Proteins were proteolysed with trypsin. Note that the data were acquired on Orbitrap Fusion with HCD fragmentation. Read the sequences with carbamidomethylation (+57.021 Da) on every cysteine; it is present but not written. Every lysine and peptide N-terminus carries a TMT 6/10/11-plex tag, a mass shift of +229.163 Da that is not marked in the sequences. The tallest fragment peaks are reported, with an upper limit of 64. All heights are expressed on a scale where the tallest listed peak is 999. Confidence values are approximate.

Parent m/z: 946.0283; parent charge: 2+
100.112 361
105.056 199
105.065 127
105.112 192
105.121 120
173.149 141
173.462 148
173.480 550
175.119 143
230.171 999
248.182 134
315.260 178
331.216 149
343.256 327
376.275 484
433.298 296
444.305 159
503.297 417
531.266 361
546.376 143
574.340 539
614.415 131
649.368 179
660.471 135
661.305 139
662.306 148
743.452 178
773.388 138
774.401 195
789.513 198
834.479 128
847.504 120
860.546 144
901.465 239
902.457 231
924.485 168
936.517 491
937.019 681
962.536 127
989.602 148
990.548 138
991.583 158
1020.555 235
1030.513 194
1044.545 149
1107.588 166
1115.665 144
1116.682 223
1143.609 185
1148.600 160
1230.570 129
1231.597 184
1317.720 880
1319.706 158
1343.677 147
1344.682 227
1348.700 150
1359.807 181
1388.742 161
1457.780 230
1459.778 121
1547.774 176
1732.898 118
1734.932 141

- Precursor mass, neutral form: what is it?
  Subtract 1.00728 from the m/z and multiply the result by 2: 1890.042 Da.

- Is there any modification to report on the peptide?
  No.

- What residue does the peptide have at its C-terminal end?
  K (lysine).

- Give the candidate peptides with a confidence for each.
  ITVAEADDVVGTDK
Match probability: 99%

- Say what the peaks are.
  376.275 y1, 649.368 y4, 847.504 y6, 962.536 y7, 1148.600 y9, 1348.700 y11, 343.256 b1, 444.305 b2, 614.415 b4, 743.452 b5, 1044.545 b8, 1143.609 b9, 574.340 y3-H2O, 315.260 a1, 937.019 p-H2O++, 230.171 whole tag

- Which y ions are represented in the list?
  y1, y4, y6, y7, y9 and y11.

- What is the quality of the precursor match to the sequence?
  Taking 946.0249 as the calculated m/z, the error equals +3.6 ppm.